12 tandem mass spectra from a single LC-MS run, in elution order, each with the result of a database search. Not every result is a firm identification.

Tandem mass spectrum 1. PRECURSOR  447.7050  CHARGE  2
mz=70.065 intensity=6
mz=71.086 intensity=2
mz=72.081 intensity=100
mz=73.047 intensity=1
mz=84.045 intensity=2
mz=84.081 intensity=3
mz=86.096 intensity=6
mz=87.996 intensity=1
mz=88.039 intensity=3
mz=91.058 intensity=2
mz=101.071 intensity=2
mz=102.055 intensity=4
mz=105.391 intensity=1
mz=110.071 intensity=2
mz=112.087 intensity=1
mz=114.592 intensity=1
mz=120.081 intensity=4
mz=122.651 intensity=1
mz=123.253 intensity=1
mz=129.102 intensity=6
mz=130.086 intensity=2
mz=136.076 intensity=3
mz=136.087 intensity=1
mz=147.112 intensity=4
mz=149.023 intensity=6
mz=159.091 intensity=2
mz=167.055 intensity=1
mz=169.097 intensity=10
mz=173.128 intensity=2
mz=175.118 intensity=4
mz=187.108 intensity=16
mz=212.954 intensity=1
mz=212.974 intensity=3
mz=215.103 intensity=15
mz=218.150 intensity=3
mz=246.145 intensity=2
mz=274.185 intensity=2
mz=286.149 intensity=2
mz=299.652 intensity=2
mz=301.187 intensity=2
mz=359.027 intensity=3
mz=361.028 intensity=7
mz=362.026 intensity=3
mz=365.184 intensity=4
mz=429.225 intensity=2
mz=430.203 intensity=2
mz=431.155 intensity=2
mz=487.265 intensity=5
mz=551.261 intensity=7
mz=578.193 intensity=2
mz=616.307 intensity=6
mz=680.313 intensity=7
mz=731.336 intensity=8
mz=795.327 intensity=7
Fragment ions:
y1 +K 147.112
y2 +A 218.150
y3 +M[Oxidation] 365.184
y4 +W 551.261
y5 +E 680.313
y6 +D 795.327
b2 +VD 215.103
y1-H2O 129.102
y1-NH3 130.086
y3-CH4SO 301.187
y4-CH4SO 487.265
y5-CH4SO 616.307
y6-CH4SO 731.336
a2 187.108
internal-DEW 431.155
internal-DEWM[Oxidation] 578.193
Imm-V 72.081
Imm-E-H2O 84.045
Imm-K-NH3 84.081
Imm-D 88.039
Imm-E 102.055
Imm-W 159.091
Top candidate: VDEWM[Oxidation]AK (high, 99%)
Modified residues: oxidation on M5; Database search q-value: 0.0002; Observed mass: 893.395 Da

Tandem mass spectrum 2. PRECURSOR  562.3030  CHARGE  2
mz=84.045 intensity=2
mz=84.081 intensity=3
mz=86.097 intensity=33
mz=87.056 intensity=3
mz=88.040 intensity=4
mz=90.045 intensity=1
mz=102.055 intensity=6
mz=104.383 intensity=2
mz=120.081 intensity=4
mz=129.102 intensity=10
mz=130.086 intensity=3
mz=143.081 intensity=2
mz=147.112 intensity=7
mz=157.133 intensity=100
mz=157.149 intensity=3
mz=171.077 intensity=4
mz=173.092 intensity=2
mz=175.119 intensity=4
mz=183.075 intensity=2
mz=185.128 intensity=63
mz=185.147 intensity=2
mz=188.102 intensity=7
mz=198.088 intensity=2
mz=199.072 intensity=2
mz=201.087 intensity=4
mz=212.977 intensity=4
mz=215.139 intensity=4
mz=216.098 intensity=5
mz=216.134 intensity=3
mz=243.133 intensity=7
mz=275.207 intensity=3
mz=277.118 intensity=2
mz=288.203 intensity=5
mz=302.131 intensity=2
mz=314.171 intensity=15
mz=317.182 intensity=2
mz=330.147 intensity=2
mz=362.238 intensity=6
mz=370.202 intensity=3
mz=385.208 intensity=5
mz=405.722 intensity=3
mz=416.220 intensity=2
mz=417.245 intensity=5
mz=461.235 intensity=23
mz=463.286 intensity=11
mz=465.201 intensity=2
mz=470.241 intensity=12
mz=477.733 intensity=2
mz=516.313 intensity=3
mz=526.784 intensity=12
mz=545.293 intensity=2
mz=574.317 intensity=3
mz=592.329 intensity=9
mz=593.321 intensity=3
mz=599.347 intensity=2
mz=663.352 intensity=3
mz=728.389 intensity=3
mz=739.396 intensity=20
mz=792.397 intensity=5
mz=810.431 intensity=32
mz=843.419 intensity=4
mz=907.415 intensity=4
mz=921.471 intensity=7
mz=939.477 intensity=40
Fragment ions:
y1 +K 147.112
y2 +K 275.207
y3 +S 362.238
y4 +T 463.286
y5 +E 592.329
y6 +F 739.396
y6²⁺ 370.202
y7 +A 810.431
y7²⁺ 405.722
y8 +E 939.477
y8²⁺ 470.241
y9²⁺ +L 526.784
b2 +AL 185.128
b3 +E 314.171
b4 +A 385.208
y1-H2O 129.102
y1-NH3 130.086
y5-H2O 574.317
y8-H2O 921.471
y8-H2O²⁺ 461.235
a2 157.133
internal-EA-CO 173.092
internal-EA-H2O 183.075
internal-EA 201.087
internal-LE-CO 215.139
internal-SK 216.134
internal-LE 243.133
internal-FE 277.118
internal-TSK 317.182
Imm-E-H2O 84.045
Imm-K-NH3 84.081
Imm-L/I 86.097
Imm-E 102.055
Imm-F 120.081
Top candidate: ALEAFETSKK (high, 99%)
Modified residues: none; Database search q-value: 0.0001; Observed mass: 1122.591 Da
Probably mixed in: NTDEM[Oxidation]VELR/2 at m/z 561.76, with y1 175.119, b2 216.098, y2 288.203, y3 417.245, y4 516.313, y5 663.352, y7 907.415

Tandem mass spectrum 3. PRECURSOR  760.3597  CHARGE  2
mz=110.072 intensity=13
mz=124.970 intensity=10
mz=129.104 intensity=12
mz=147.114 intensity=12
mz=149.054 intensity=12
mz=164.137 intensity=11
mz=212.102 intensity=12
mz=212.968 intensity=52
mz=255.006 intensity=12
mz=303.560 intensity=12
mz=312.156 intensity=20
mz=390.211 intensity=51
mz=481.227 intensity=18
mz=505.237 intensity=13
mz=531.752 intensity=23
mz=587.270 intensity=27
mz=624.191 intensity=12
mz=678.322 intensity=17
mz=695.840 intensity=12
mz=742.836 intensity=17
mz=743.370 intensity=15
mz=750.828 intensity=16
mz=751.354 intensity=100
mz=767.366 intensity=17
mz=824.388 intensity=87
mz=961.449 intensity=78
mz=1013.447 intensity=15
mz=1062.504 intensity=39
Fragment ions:
y4 390.211
y5 +D 505.237
y7 +YV 767.366
y8 +G 824.388
y9 +H 961.449
y9²⁺ 481.227
y10 +T 1062.504
y10²⁺ 531.752
y13²⁺ +SIQ 695.840
y6-NH3 587.270
b3-H2O 312.156
b6-H2O 678.322
precursor-H2O²⁺ 751.354
Imm-H 110.072
Top candidate: ESIQTHGYVDASGR (high, 99%)
Modified residues: none; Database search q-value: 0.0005; Observed mass: 1518.705 Da

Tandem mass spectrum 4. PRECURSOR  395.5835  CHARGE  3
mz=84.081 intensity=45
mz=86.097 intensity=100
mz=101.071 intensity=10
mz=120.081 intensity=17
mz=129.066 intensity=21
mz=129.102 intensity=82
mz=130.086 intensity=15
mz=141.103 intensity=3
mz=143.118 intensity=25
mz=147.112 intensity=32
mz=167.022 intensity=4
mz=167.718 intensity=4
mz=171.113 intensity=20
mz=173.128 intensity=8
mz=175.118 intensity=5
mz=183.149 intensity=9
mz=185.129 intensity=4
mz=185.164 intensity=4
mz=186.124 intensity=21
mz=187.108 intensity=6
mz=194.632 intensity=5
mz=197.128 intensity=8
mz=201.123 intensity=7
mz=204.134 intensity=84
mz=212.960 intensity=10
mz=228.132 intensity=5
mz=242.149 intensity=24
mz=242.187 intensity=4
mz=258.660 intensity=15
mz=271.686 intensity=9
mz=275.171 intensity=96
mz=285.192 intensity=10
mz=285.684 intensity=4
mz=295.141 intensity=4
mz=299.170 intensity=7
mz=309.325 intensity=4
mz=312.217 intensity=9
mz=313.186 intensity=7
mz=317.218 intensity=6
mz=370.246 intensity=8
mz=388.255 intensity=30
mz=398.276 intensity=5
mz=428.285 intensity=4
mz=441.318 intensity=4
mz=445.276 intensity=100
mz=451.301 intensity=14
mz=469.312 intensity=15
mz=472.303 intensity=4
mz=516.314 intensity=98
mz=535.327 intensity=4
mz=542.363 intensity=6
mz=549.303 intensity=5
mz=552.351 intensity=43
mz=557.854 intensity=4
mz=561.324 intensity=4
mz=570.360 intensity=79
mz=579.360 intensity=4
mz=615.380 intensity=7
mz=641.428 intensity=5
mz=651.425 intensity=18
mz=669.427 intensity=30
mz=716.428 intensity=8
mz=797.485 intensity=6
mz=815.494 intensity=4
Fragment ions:
y1 +K 147.112
y2 +G 204.134
y3 +A 275.171
y4 +L 388.255
y4²⁺ 194.632
y5 +G 445.276
y6 +A 516.314
y6²⁺ 258.660
y7 +V 615.380
y8 +T 716.428
y9 +V 815.494
y10²⁺ +K 472.303
b2 +AG 129.066
b3 +I 242.149
b4 +K 370.246
b5 +V 469.312
b6 +T 570.360
b6²⁺ 285.684
b7 +V 669.427
b9 +AG 797.485
y1-H2O 129.102
y1-NH3 130.086
y2-H2O 186.124
y2-NH3 187.108
b5-H2O 451.301
b6-H2O 552.351
a2 101.071
a5 441.318
a6 542.363
internal-GI-CO 143.118
internal-GI 171.113
internal-VT-CO 173.128
internal-LA 185.129
internal-VT 201.123
internal-VAG 228.132
internal-IK 242.187
internal-GLAG 299.170
internal-AGLA 313.186
internal-GIKV 398.276
internal-KVTV 428.285
Imm-K-NH3 84.081
Imm-L/I 86.097
Top candidate: AGIKVTVAGLAGK (high, 99%)
Modified residues: none; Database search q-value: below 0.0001; Observed mass: 1183.729 Da

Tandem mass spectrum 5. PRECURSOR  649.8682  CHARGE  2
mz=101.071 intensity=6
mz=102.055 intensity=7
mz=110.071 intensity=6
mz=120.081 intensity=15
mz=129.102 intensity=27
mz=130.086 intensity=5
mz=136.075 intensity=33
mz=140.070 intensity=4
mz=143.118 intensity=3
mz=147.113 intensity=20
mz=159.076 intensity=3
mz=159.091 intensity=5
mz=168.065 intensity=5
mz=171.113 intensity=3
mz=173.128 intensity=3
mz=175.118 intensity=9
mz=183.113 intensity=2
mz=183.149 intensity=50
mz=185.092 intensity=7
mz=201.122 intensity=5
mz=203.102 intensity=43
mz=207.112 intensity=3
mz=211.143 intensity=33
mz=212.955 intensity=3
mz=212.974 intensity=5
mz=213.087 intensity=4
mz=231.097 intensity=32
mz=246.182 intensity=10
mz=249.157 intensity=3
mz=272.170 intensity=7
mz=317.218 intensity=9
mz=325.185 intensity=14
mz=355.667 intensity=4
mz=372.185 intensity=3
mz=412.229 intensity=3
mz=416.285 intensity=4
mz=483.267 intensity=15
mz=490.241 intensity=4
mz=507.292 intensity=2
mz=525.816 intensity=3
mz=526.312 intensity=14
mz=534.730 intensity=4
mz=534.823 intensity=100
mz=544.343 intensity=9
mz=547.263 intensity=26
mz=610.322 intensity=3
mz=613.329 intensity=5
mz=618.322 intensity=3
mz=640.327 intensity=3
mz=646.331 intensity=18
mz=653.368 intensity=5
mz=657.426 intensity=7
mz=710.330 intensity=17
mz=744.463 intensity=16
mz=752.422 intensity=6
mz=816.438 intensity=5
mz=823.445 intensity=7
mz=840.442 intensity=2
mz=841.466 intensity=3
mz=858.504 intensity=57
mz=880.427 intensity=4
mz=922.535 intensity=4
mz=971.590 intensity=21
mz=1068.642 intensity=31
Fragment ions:
y1 +K 147.113
y2 +V 246.182
y3 +A 317.218
y4 +V 416.285
y5 +Q 544.343
y6 +L 657.426
y7 +S 744.463
y8 +N 858.504
y9 +L 971.590
y10 +P 1068.642
y10²⁺ 534.823
b2 +TE 231.097
y1-H2O 129.102
y1-NH3 130.086
y8-NH3 841.466
y10-H2O²⁺ 525.816
y10-NH3²⁺ 526.312
b2-H2O 213.087
a2 203.102
internal-VA-CO 143.118
internal-VA 171.113
internal-SL-CO 173.128
internal-SL-H2O 183.113
internal-PL-CO 183.149
internal-SL 201.122
internal-PL 211.143
internal-PLN 325.185
Imm-Q 101.071
Imm-E 102.055
Top candidate: TEPLNSLQVAVK (high, 99%)
Modified residues: none; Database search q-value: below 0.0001; Observed mass: 1297.722 Da

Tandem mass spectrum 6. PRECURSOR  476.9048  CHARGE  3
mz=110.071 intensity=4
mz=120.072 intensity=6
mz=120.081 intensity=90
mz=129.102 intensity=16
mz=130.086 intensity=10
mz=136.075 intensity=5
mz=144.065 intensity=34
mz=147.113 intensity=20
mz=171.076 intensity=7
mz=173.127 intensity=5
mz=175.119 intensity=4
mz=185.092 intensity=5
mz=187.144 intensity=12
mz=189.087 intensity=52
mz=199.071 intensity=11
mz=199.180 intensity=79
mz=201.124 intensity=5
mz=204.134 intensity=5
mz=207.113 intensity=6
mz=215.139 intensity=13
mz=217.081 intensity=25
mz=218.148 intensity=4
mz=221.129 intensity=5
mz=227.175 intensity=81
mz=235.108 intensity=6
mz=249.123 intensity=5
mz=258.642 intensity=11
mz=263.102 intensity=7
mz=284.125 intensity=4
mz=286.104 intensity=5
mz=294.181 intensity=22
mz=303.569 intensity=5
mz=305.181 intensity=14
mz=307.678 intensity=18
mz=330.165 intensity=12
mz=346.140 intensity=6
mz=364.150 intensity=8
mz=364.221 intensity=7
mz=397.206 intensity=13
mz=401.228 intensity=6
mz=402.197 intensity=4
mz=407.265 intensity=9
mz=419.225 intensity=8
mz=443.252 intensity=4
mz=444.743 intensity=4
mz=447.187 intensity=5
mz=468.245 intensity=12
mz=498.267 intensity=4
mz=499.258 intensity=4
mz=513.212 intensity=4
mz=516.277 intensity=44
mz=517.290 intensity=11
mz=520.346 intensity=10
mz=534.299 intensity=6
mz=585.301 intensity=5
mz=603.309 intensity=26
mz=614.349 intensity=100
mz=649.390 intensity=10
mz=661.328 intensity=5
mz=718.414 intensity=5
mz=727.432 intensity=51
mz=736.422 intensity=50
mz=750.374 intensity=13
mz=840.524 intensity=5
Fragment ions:
y1 +K 147.113
y2 +G 204.134
y3 +T 305.181
y4 +N 419.225
y5 +P 516.277
y5²⁺ 258.642
y6 +S 603.309
y7 +F 750.374
b2 +LT 215.139
y1-H2O 129.102
y1-NH3 130.086
y4-NH3 402.197
y5-H2O 498.267
y6-H2O 585.301
a2 187.144
internal-TFD-H2O 346.140
internal-TFD 364.150
Imm-F 120.081
Top candidate: LTFDTTFSPNTGK (high, 99%)
Modified residues: none; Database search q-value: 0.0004; Observed mass: 1427.693 Da

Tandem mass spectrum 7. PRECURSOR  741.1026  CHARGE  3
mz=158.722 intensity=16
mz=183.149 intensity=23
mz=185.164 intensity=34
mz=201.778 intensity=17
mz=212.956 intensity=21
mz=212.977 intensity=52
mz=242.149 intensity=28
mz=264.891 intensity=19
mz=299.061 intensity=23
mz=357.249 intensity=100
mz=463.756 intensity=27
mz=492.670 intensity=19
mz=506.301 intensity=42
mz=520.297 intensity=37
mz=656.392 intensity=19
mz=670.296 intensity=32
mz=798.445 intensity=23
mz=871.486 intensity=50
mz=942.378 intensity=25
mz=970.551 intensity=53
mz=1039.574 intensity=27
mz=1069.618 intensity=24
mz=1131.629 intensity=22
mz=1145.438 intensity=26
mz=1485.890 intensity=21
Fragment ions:
y3 +PIK 357.249
y6 +EGI 656.392
y8 +NT 871.486
y9 +V 970.551
y10 +V 1069.618
b2 +LQ 242.149
b9²⁺ 463.756
b10²⁺ +I 520.297
Top candidate: LQSQKGVQGIIVVNTEGIPIK (fairly high, 90%)
Modified residues: none; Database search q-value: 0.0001; Observed mass: 2220.286 Da

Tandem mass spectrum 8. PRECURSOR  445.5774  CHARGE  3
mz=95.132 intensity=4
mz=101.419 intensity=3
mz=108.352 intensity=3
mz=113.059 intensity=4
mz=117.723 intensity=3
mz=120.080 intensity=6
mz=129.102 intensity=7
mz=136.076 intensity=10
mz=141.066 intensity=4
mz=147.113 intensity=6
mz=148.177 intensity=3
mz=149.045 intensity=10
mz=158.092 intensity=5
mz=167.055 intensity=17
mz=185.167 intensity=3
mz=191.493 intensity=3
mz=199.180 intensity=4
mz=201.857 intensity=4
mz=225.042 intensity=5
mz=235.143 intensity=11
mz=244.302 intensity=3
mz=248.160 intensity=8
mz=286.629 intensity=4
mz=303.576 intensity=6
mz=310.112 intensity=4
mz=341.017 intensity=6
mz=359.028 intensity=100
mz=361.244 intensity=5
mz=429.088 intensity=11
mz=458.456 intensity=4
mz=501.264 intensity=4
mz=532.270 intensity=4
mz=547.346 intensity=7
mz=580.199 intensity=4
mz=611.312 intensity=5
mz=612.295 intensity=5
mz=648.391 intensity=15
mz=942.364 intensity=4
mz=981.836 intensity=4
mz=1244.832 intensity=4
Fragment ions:
y1 +K 147.113
y2 +T 248.160
y3 +L 361.244
y5 +SV 547.346
y6 +T 648.391
y1-H2O 129.102
a2 158.092
Top candidate: NATTDALTSVLTK (fairly high, 90%)
Modified residues: none; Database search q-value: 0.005; Observed mass: 1333.710 Da

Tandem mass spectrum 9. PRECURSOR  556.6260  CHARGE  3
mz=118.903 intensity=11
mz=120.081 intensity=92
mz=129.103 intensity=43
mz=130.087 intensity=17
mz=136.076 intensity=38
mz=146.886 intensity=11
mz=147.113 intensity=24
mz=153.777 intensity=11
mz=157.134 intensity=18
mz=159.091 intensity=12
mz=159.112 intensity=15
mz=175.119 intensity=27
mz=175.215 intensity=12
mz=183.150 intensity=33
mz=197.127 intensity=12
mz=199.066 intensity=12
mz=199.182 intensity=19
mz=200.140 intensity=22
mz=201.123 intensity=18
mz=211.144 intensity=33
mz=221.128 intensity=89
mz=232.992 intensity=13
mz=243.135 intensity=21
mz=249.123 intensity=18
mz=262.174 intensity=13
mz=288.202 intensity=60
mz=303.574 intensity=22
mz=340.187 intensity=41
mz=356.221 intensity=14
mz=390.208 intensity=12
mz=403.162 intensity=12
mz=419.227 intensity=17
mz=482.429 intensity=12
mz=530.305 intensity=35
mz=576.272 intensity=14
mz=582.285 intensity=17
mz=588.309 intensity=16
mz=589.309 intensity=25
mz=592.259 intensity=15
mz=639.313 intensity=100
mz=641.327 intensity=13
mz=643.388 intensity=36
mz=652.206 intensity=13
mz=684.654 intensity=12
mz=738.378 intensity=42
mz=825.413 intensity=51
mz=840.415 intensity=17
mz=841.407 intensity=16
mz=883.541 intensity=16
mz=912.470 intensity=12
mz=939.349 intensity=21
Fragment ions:
y1 +K 147.113
y4 +SGQ 419.227
y5 +Y 582.285
y6 +G 639.313
y7 +V 738.378
b2 +TF 249.123
b5 +PLE 588.309
y1-H2O 129.103
y1-NH3 130.087
b9-H2O 912.470
a2 221.128
internal-PLE 340.187
Imm-F 120.081
Imm-Y 136.076
Top candidate: TFPLEVGSVVGYSGQK (fairly high, 90%)
Modified residues: none; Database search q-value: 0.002; Observed mass: 1666.856 Da

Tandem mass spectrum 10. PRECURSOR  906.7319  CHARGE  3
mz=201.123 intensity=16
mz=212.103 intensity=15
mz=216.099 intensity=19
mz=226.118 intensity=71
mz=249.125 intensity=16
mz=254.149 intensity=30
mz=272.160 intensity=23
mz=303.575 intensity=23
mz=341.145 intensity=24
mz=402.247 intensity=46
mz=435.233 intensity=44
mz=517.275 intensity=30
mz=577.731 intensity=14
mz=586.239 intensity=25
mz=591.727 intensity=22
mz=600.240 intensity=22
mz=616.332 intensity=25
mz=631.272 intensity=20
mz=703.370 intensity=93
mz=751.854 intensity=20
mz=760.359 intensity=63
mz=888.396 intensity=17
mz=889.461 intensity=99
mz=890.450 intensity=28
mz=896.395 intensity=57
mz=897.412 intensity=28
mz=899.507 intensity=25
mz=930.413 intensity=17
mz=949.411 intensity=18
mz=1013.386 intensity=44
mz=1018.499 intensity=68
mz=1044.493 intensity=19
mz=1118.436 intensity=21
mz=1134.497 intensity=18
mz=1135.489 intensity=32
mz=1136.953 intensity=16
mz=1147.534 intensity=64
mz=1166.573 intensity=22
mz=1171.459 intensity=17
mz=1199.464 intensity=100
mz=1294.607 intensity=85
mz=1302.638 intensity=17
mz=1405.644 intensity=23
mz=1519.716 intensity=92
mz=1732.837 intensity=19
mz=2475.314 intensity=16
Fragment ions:
y3 +LNR 402.247
y4 +D 517.275
y5 +V 616.332
y6 +S 703.370
y7 +W 889.461
y8 +E 1018.499
y9 +E 1147.534
y10 +F 1294.607
y12 +PQ 1519.716
y12²⁺ 760.359
b7²⁺ 341.145
b10 +SMN 1013.386
b11 +W 1199.464
b11²⁺ 600.240
y11-NH3 1405.644
y12-NH3²⁺ 751.854
b11-NH3²⁺ 591.727
internal-GPG 212.103
internal-PQ 226.118
internal-PQFEE 631.272
Top candidate: ANHGPGM[Oxidation]SMNWPQFEEWSVDLNR (medium, 65%); or ANHGPGMSM[Oxidation]NWPQFEEWSVDLNR (very low, 30%)
Observed mass: 2717.174 Da

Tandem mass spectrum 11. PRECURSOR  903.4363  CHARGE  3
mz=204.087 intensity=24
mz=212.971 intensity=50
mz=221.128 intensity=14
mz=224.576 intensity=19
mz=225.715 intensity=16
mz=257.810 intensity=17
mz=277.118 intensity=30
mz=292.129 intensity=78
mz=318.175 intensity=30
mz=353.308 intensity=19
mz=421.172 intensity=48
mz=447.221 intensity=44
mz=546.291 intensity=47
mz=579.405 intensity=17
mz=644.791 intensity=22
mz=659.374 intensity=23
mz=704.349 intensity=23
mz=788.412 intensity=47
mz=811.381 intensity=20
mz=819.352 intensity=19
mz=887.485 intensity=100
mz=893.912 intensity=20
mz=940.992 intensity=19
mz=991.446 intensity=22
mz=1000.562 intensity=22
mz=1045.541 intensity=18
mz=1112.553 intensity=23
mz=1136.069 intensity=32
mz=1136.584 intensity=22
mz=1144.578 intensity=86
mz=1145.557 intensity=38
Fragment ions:
y3 +NGK 318.175
y4 +E 447.221
y5 +V 546.291
y6 +L 659.374
y7 +E 788.412
y8 +V 887.485
y9 +I 1000.562
y21²⁺ 1144.578
b3 +SGF 292.129
b4 +E 421.172
b15²⁺ 819.352
y21-NH3²⁺ 1136.069
internal-FE 277.118
Top candidate: SGFEPASLKEEM[Oxidation]GEEAIVELVENGK (fairly high, 90%)
Modified residues: oxidation on M12; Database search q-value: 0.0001; Observed mass: 2707.287 Da

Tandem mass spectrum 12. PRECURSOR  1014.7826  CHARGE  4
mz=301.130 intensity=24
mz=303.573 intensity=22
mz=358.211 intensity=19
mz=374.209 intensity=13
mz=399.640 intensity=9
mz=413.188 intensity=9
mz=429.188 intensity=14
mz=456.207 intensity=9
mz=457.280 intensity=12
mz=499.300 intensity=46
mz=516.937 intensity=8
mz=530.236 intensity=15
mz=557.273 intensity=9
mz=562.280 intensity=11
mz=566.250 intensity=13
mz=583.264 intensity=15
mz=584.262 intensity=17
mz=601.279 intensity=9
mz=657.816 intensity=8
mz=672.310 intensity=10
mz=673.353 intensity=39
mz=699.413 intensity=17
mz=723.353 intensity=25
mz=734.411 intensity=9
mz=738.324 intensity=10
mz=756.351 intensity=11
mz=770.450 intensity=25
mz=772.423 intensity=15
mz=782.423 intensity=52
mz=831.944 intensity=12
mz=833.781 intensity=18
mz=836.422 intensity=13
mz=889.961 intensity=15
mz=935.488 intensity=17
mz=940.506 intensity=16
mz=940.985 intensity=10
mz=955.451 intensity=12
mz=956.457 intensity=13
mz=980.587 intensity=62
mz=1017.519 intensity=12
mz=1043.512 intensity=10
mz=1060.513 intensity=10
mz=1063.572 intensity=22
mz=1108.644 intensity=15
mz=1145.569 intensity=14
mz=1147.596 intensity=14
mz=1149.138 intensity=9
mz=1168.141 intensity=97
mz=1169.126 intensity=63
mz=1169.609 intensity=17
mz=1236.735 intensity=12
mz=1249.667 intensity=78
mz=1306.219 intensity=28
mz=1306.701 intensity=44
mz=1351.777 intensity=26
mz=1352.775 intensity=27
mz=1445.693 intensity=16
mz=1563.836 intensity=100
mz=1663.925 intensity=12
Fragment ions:
y5 499.300
y7 +SL 699.413
y8 +A 770.450
y10 +PI 980.587
y11 +Q 1108.644
y12 +K 1236.735
y13 +D 1351.777
y15 +PD 1563.836
y15²⁺ 782.423
y22²⁺ 1168.141
y23²⁺ +Y 1249.667
y24²⁺ +I 1306.219
b2 +NW 301.130
b3 +Q 429.188
b4 +T 530.236
b5 +A 601.279
b6 +A 672.310
b10 1060.513
b14 1445.693
b5-H2O 583.264
b9-H2O 955.451
b9-NH3 956.457
internal-PIF 358.211
internal-IYP 374.209
internal-PDDK 456.207
internal-PIFV 457.280
internal-PIFVTD 673.353
y13 M+1 1352.775
Top candidate: NWQTAATSLSASNLIYPIFVTDVPDDKQPIASLPGVAR (fairly high, 90%)
Modified residues: none; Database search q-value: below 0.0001; Observed mass: 4055.101 Da

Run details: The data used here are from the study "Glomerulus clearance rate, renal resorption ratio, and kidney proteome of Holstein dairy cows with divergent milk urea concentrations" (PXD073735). This one is from Bos taurus. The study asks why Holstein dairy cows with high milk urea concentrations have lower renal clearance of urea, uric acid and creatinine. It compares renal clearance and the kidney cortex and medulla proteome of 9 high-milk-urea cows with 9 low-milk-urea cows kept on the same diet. Sample conditions: strain: German Holstein; material: kidney cortex and medulla; medium: total mixed ration, 15% crude protein. Protein cleavage by trypsin. MS used: Q Exactive HF.